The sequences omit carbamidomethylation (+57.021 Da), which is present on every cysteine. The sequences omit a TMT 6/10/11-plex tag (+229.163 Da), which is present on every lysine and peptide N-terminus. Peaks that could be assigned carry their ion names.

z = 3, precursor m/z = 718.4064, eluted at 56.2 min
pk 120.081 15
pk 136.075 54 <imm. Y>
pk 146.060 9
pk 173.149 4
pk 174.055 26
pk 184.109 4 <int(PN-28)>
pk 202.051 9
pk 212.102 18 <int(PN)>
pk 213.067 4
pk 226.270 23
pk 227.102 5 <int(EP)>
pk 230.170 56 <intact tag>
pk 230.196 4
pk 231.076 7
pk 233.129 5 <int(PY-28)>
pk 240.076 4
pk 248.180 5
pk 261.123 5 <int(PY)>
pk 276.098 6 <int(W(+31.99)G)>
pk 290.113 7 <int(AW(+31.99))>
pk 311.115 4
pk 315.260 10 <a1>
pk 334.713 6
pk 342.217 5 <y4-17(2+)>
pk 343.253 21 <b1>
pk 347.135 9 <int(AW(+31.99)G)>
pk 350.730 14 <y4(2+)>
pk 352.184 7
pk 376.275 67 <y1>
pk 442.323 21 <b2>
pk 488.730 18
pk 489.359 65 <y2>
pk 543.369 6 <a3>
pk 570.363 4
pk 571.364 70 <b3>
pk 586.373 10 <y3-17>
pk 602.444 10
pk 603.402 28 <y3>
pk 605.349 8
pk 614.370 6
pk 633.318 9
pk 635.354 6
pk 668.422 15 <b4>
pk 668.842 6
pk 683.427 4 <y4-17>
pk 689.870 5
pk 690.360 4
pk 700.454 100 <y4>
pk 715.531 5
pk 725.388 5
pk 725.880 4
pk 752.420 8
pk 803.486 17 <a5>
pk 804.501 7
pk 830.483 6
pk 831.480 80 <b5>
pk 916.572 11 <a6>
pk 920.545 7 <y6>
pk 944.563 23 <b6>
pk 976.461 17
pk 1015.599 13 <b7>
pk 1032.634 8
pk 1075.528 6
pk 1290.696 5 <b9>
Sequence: IVEPYIAW(+31.99)GYPNLK, 90%
Modified residues: dioxidation on W8; Formula: C98[13C]8H159N19[15N]2O26; Monoisotopic mass: 2152.1974 Da; Mass error: -0.0 ppm; Share of listed intensity explained: 74%; Backbone bonds with an ion: 13 of 13; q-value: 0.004; Protein match: Large ribosomal subunit protein uL30 (RPL7, P18124); Protein's organism: Homo sapiens; Residues whose order the peaks leave open: none

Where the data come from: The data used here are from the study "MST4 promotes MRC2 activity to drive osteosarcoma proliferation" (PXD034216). The sample analysed here came from Homo sapiens. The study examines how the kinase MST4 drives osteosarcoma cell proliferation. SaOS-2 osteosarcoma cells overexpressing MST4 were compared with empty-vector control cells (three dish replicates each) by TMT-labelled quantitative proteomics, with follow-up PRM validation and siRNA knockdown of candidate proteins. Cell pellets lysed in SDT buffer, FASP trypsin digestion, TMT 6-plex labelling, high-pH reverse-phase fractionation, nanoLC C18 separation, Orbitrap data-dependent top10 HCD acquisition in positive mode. Sample conditions: strain: SaOS-2; material: osteosarcoma cells; tmt mix: MST4 overexpression and empty vector control, three replicates each. Proteolytic enzyme: trypsin. Instrument: Orbitrap Fusion (fragmentation by HCD).